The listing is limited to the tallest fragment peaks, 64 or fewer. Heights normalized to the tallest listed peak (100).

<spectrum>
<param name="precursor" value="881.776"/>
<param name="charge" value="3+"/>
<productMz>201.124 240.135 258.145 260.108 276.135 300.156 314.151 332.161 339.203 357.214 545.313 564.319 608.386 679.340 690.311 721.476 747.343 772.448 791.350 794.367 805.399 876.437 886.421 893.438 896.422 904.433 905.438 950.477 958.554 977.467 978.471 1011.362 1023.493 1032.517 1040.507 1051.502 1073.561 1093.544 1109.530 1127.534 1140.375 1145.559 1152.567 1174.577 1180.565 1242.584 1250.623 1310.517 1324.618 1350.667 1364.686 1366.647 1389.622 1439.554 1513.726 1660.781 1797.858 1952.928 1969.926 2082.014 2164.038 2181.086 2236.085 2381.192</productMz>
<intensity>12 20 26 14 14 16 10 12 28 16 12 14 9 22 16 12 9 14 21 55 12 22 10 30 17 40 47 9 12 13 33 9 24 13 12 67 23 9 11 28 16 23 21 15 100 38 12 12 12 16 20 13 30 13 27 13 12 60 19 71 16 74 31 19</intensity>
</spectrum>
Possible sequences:
- LH(+57.02)GGTPANFLDVGGGATAQQVTEAFK | 0.30
- (+57.02)-LHGGTPANFLDVGGGATAQQVTEAFK | 0.05
The peaks do not settle the modification site.
Peak identities, taking the likeliest candidate: b8 at 805.399, y8 at 950.477, a11 at 1152.567, b11 at 1180.565, y12 at 1250.623, y14 at 1364.686, y19 at 1952.928

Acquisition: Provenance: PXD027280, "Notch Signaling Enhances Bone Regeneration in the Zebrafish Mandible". The sample under study is from Danio rerio. Homogenized mandible tissue protein (200 µg) digested by FASP with LysC and trypsin, C18 desalted; nanoUPLC 180 min reversed-phase gradient on Q Exactive HF, positive ESI, Top15 data-dependent HCD. The sample: material: regenerating mandible tissue. The digestion used trypsin. Acquisition was done on Q Exactive HF. Where isotope peaks gave a fragment's charge, it was converted to its singly charged m/z.